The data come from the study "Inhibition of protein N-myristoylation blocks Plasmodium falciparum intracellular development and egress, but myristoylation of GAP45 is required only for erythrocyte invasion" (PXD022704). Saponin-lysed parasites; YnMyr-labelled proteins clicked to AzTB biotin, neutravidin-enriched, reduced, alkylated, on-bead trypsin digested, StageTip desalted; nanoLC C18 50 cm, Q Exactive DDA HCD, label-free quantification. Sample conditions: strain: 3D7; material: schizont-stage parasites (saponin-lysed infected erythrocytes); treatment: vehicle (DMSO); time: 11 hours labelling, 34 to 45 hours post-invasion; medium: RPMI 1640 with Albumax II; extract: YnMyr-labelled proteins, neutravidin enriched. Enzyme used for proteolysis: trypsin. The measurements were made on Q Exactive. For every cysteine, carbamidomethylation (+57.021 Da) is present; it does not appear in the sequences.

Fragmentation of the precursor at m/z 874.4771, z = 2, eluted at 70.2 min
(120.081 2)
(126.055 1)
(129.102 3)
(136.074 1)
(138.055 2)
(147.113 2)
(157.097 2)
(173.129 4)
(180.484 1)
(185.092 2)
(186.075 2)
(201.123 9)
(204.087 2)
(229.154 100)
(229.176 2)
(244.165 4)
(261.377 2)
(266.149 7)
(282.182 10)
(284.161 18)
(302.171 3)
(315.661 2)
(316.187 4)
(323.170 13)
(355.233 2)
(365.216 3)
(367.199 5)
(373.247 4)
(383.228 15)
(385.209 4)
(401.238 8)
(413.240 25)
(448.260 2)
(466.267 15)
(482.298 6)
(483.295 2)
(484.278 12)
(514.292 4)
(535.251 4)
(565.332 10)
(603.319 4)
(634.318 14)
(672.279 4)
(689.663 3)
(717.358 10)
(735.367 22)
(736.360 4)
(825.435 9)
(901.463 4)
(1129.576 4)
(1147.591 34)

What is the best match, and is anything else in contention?
#1 VTTVVTPPQPDVTPSPL | high

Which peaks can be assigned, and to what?
157.097 is internal-PS-CO | 173.129 is a_2 | 185.092 is internal-PS | 201.123 is b_2 | 229.154 is y_2 | 284.161 is b_3-H2O | 302.171 is b_3 | 316.187 is y_3 | 323.170 is internal-PPQ | 373.247 is a_4 | 383.228 is b_4-H2O | 385.209 is internal-VTPS | 401.238 is b_4 | 413.240 is y_4 | 482.298 is b_5-H2O | 514.292 is y_5 | 535.251 is internal-PPQPD | 634.318 is internal-PPQPDV | 825.435 is y_8 | 1129.576 is y_11-H2O | 1147.591 is y_11

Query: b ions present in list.
b2, b3 and b4.

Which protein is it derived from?
Merozoite surface protein 1 (MSP1, Q8I0U8), residues 1244 to 1260.